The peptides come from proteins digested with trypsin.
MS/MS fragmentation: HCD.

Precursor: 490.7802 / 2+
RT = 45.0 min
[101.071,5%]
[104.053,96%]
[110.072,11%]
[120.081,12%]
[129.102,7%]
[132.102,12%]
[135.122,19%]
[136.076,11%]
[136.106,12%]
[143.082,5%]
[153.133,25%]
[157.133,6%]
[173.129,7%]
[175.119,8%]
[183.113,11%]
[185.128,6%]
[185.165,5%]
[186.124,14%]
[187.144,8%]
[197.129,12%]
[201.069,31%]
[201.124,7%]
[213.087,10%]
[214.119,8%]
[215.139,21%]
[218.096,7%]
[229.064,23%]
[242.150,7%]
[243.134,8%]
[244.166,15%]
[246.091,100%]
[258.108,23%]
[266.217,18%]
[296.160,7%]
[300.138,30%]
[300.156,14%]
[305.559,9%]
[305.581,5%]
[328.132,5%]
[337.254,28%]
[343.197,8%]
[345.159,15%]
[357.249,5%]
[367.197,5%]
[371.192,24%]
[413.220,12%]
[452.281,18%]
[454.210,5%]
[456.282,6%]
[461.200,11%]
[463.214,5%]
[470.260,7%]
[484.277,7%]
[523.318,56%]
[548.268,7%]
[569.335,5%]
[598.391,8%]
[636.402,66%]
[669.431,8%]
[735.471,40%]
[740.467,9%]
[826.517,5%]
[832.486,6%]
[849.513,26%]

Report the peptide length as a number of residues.
The peptide has 9 residues.

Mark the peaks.
m/z 153.133: y1
m/z 266.217: y2
m/z 337.254: y3
m/z 452.281: y4
m/z 523.318: y5
m/z 636.402: y6
m/z 735.471: y7
m/z 849.513: y8
m/z 246.091: b2
m/z 345.159: b3
m/z 135.122: y1-H2O
m/z 136.106: y1-NH3
m/z 832.486: y8-NH3
m/z 229.064: b2-NH3
m/z 328.132: b3-NH3
m/z 218.096: a2
m/z 157.133: internal-LA-CO
m/z 185.128: internal-LA
m/z 186.124: internal-NV-CO
m/z 214.119: internal-NV
m/z 258.108: internal-ADA
m/z 300.156: internal-LAD
m/z 371.192: internal-LADA
m/z 104.053: imm M

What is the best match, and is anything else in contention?
MNVLADALK(+6) (0.99)

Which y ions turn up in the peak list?
y1, y2, y3, y4, y5, y6, y7 and y8.

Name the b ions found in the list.
b2 and b3.

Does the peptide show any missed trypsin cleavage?
Missed cleavages: none.

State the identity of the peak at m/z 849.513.
What appears at m/z 849.513 is y8, namely the last 8 residues (NVLADALK), charge 1+.